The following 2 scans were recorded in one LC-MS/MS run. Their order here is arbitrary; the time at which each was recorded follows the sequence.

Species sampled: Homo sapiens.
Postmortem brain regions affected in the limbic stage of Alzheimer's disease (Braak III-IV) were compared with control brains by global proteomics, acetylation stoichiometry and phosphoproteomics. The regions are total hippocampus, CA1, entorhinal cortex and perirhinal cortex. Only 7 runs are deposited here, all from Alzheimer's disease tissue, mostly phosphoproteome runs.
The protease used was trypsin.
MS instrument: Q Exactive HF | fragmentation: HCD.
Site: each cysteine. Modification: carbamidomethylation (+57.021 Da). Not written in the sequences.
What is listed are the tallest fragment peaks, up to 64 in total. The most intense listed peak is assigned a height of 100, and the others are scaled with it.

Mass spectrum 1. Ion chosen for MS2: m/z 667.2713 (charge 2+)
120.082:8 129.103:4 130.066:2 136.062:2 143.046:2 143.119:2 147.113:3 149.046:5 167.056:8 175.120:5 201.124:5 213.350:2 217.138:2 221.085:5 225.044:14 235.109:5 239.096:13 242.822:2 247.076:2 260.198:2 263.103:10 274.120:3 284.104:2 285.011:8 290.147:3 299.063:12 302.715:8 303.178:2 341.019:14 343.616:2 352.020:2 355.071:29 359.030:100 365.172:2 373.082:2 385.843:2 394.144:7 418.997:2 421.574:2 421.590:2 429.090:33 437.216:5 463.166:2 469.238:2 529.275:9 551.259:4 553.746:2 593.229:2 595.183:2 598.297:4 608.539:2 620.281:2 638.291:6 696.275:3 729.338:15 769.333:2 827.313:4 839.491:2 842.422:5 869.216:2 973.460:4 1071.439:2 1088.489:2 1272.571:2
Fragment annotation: 729.34 (y7-H3PO4+); 263.10 (b2+); 529.28 (y5+); 120.08 (Imm-F); 394.14 (b3+); 842.42 (y8-H3PO4+); 235.11 (a2+); 175.12 (y1+); 598.30 (y6-H3PO4+); 973.46 (y9-H3PO4+); 827.31 (y7+); 696.28 (y6+); 1088.49 (y10-H3PO4+); 365.17 (y7-H3PO4++); 1071.44 (y9+); 303.18 (y3+)
Proposed sequence: FDMLMS(ph)PEGAR
Probability: 0.99
RT (min): 98.7

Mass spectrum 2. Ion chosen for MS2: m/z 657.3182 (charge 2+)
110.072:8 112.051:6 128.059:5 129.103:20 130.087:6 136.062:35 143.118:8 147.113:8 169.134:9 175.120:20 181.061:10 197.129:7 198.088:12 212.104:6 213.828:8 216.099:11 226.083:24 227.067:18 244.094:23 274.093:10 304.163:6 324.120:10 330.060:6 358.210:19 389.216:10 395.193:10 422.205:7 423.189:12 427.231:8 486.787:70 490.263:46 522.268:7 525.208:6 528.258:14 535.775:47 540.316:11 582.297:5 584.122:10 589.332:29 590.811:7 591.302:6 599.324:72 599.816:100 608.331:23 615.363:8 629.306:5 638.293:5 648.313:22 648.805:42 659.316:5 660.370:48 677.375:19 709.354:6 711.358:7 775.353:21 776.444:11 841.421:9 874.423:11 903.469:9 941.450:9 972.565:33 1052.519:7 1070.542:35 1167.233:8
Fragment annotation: 486.79 (y9-H3PO4++); 535.78 (y9++); 648.81 (prec-NH3++); 1070.54 (y9+); 972.57 (y9-H3PO4+); 226.08 (b2-H2O+); 244.09 (b2+); 608.33 (prec-H3PO4++); 648.31 (prec-H2O++); 775.35 (y6+); 129.10 (y1-H2O+); 358.21 (y3+); 677.38 (y6-H3PO4+); 227.07 (b2-NH3+); 423.19 (b4-NH3+); 540.32 (y5-H3PO4+); 216.10 (a2+); 776.44 (y7-H3PO4+); 874.42 (y7+); 324.12 (b3-NH3+); 169.13 (PV-CO internal); 110.07 (Imm-H); 147.11 (y1+); 427.23 (y4-H3PO4+); 197.13 (PV internal); 422.21 (b4-H2O+); 525.21 (y4+); 130.09 (y1-NH3+); 212.10 (PN internal); 659.32 (b6-NH3+); 638.29 (y5+)
Proposed sequence: QDPVVHLS(ph)PNK
Probability: 0.99
RT (min): 46.0